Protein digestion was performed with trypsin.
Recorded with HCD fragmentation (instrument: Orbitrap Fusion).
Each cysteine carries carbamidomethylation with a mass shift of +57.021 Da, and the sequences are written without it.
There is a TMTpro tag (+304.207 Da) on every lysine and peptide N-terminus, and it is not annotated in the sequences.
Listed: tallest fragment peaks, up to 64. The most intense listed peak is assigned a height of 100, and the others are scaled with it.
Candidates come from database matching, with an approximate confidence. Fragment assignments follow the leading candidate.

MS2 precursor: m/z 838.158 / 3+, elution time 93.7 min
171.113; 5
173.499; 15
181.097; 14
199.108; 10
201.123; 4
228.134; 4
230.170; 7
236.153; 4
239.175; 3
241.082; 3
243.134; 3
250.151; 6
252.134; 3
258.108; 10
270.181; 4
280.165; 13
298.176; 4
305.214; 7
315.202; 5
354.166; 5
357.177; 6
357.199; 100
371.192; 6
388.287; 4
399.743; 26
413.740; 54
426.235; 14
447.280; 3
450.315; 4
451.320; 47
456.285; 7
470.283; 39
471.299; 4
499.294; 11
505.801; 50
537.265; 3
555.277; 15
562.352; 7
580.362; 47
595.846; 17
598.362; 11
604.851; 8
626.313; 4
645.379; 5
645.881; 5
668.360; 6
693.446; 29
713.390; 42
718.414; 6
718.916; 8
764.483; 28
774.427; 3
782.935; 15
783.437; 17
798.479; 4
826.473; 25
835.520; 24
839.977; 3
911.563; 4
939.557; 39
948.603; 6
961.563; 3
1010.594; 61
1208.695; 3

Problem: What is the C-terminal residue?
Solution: Lysine, K.

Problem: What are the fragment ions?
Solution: 451.320 is y1, 580.362 is y2, 693.446 is y3, 764.483 is y4, 835.520 is y5, 948.603 is y6, 499.294 is b2, 250.151 is b2^2+, 598.362 is b3, 713.390 is b4, 357.199 is b4^2+, 826.473 is b5, 413.740 is b5^2+, 939.557 is b6, 470.283 is b6^2+, 1010.594 is b7, 505.801 is b7^2+, 1208.695 is b9, 604.851 is b9^2+, 718.414 is b11^2+, 782.935 is b12^2+, 562.352 is y2-H2O, 595.846 is b9-H2O^2+, 645.379 is b10-H2O^2+, 774.427 is b12-NH3^2+, 471.299 is a2, 798.479 is a5, 911.563 is a6, 171.113 is internal-PT-CO, 181.097 is internal-PT-H2O, 199.108 is internal-PT, 201.123 is internal-TV, 228.134 is internal-VQ, 243.134 is internal-EL, 258.108 is internal-QE, 280.165 is internal-PTV-H2O, 298.176 is internal-PTV, 357.177 is internal-VQE, 371.192 is internal-QEL, 426.235 is internal-PTVQ, 555.277 is internal-PTVQE, 668.360 is internal-PTVQEL, 305.214 is intact tag, 645.881 is b10-H2O^2+ iso1, 718.916 is b11^2+ iso1, 783.437 is b12^2+ iso1

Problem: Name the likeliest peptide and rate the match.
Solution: {"GHVDILAPTVQELAALEK": "almost certain, 99%"}

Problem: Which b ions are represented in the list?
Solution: b2, b3, b4, b5, b6, b7, b9, b11 and b12.

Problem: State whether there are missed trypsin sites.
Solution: None.